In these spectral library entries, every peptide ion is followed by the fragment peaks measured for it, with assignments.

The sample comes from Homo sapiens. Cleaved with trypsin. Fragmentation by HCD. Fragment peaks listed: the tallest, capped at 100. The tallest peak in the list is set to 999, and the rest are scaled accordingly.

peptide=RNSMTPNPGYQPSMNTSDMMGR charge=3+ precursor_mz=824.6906
185.165=25
212.103=31 (int(PN))
213.159=117
216.080=30
232.140=43 (y2)
248.077=57
290.149=57
292.129=56 (int(YQ))
306.048=140
307.031=38
312.049=245
313.150=30 (int(TPN))
318.147=252 (int(PGY))
327.786=31
330.060=511
346.053=70
348.070=53
355.922=26
363.185=38
403.051=39
428.037=44
446.202=215 (int(PGYQ))
469.219=43 (b9-H2O++)
469.712=32 (b9-NH3++)
478.222=143 (b9++)
489.225=35 (b4)
494.220=66 (y4)
524.061=132
531.424=34
537.240=51
540.054=39
587.148=33
590.268=279 (b5)
604.742=37 (y11-H2O++)
613.752=320 (y11++)
614.766=53
668.773=121 (y12-H2O++)
683.977=35
696.278=53 (y6)
760.472=97
773.369=127 (a7)
797.326=61 (y7)
801.366=759 (b7)
815.881=58
836.348=119 (y15++)
911.375=187 (y8)
937.461=63
955.439=342 (b9)
956.457=161
1042.409=119 (y9)
1118.504=172 (b10)
1120.506=42
1129.435=53 (y10)
1226.493=999 (y11)
1246.567=245 (b11)
1338.606=137
2140.379=47
2174.570=50
Assignment confidence: secure, 99%

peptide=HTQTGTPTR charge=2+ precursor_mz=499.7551
110.072=999 (imm(H))
112.087=26 (imm(R-NH3))
119.082=16
138.066=42
156.077=26
158.093=20 (y1-NH3)
166.098=53
167.093=21
175.119=120 (y1)
193.109=29
194.093=27
194.584=27
195.088=107
211.119=76 (a2)
215.139=15
221.104=22 (b2-H2O)
230.114=26 (int(TQ))
239.114=311 (b2)
247.582=30
260.572=17
303.178=97
305.136=41 (b6-NH3++)
306.120=15
323.147=17
331.153=20
349.161=12 (b3-H2O)
356.193=53 (y3-NH3)
360.611=62
367.173=16 (b3)
370.130=17
373.220=36 (y3)
389.123=24
398.127=17
402.113=21
408.114=12
411.117=33
416.625=40
422.221=17 (y8-H2O++)
424.659=15
425.630=88
454.166=19
460.225=37
466.216=33
468.736=54
474.266=16 (y4)
477.741=23
481.743=39
482.236=43
490.750=904 (prec-H2O++)
531.289=83 (y5)
608.280=26 (b6-H2O)
626.293=23 (b6)
632.337=169 (y6)
716.371=17
742.387=30 (y7-H2O)
743.373=38 (y7-NH3)
760.396=427 (y7)
777.264=19
817.417=35
827.401=23
843.435=35 (y8-H2O)
861.444=472 (y8)
871.428=180
Assignment confidence: secure, 99%